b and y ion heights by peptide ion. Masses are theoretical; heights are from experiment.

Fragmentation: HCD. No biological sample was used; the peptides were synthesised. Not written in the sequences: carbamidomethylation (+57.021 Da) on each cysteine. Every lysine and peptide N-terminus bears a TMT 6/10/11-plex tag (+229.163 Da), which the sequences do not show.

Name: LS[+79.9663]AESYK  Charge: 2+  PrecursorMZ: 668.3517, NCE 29
343.254	100	b1
376.276	56	y1
510.253	29	b2
539.339	27	y2
581.290	8	b3
626.371	55	y3
710.332	16	b4
755.414	21	y4
797.364	1	b5
826.451	46	y5
993.449	6	y6

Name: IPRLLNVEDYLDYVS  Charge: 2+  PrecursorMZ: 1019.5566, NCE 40
205.118	4	y2
343.254	28	b1
518.347	3	b7++
582.869	11	b8++
596.408	3	b3
640.382	100	b9++
721.914	16	b10++
778.456	6	b11++
835.969	35	b12++
936.619	4	b6
1035.688	1	b7
1164.730	3	b8
1279.757	16	b9
1442.820	2	b10
1670.932	2	b12

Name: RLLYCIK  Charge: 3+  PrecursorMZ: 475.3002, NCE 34
193.639	15	b1++
245.184	3	y2++
250.181	5	b2++
306.723	10	b3++
325.199	8	y3++
376.276	100	y1
386.271	4	b1
388.255	12	b4++
406.731	3	y4++
468.270	36	b5++
489.360	67	y2
524.812	7	b6++
612.439	6	b3
649.390	53	y3
775.503	4	b4
812.454	11	y4
925.538	2	y5
935.533	3	b5
1048.617	3	b6

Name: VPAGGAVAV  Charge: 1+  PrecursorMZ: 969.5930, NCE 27
329.239	69	b1
426.291	2	b2
473.272	2	y6
497.328	11	b3
554.350	7	b4
611.371	7	b5
641.362	100	y8
682.409	27	b6
781.477	50	b7
852.514	32	b8

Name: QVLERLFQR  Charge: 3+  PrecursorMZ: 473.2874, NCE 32
120.081	10	F immonium
175.119	56	y1
303.178	12	y2
358.229	50	b1
360.219	42	y5++
424.741	4	y6++
428.266	46	b5++
450.246	46	y3
457.297	100	b2
481.283	8	y7++
484.808	23	b6++
530.817	21	y8++
558.342	52	b7++
563.330	65	y4
570.381	48	b3
622.372	96	b8++
699.424	33	b4
719.431	2	y5

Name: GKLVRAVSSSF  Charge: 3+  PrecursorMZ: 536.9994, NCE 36
166.086	100	y1
253.118	55	y2
287.192	3	b1
322.728	9	b2++
340.150	3	y3
379.270	21	b3++
428.805	22	b4++
506.855	10	b5++
542.374	9	b6++
591.908	10	b7++
635.424	28	b8++
678.940	47	b9++
722.456	38	b10++
753.389	9	y7
852.457	7	y8
965.541	9	y9

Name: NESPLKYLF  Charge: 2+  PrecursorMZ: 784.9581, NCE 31
344.213	12	b1
473.256	26	b2
560.288	24	b3
564.345	46	b6++
645.877	77	b7++
657.341	1	b4
702.419	100	b8++
770.425	11	b5
799.492	11	y4
912.576	2	y5
1009.628	26	y6
1096.660	24	y7
1127.682	2	b6
1225.703	11	y8

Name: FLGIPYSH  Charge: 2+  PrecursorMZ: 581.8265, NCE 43
156.077	57	y1
243.109	21	y2
377.239	20	b1
406.172	2	y3
490.323	17	b2
503.225	4	y4
547.344	100	b3
660.428	47	b4
757.481	1	b5
920.544	2	b6

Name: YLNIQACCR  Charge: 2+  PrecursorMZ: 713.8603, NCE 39
175.119	91	y1
335.150	11	y2
393.234	86	b1
495.180	15	y3
506.318	49	b2
566.217	19	y4
620.361	100	b3
733.445	46	b4
807.360	21	y6
861.503	37	b5
921.403	38	y7
932.540	29	b6
1034.487	62	y8
1252.602	18	b8

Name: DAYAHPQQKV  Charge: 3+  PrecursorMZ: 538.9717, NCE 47
345.197	27	b1
416.234	65	b2
475.344	23	y2
579.298	100	b3
603.403	24	y3
650.335	66	b4
731.461	14	y4
787.394	6	b5
828.514	12	y5